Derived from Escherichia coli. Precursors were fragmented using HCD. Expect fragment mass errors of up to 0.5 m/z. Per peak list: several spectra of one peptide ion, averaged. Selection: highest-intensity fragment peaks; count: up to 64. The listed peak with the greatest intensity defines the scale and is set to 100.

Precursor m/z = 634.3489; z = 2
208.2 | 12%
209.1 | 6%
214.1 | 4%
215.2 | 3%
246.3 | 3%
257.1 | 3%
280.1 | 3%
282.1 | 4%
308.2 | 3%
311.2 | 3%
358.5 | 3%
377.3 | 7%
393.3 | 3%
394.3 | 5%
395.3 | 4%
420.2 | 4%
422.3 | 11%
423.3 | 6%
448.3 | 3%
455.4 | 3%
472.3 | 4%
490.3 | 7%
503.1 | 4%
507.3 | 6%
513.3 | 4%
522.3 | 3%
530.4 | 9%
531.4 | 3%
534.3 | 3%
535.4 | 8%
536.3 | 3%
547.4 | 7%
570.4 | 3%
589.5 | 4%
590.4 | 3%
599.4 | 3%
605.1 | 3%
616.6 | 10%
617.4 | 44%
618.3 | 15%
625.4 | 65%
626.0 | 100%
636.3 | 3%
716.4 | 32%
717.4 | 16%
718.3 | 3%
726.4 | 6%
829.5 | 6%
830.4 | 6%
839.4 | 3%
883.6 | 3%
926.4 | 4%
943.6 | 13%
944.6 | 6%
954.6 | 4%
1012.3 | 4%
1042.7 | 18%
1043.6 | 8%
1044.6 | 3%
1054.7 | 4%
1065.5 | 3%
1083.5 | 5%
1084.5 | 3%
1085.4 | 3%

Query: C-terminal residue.
Arginine (R).

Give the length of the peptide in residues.
11 residues.

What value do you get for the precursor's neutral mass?
That works out to 1266.683 Da: (m/z − 1.00728) × 2.

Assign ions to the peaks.
* 208.2 = b2-H2O
* 246.3 = y2
* 308.2 = b3-NH3
* 393.3 = y3
* 422.3 = b4-NH3
* 530.4 = y4
* 531.4 = y4 iso1
* 534.3 = b5-H2O
* 535.4 = b5-NH3
* 536.3 = b5-NH3 iso1
* 570.4 = y10^2
* 599.4 = y5-H2O
* 617.4 = y5
* 618.3 = y5 iso1
* 625.4 = prec-H2O^2
* 716.4 = y6
* 717.4 = y6 iso1
* 829.5 = y7
* 943.6 = y8
* 944.6 = y8 iso1
* 1042.7 = y9
* 1043.6 = y9 iso1

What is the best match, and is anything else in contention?
QPVNIVSHFAR (0.99)

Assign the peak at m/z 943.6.
m/z 943.6 represents y8, namely the last 8 residues (NIVSHFAR), charge 1+.

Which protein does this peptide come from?
Alanine racemase, biosynthetic (alr, P0A6B4), residues 152 to 162.

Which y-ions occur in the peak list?
y2, y3, y4, y5, y6, y7, y8, y9 and y10.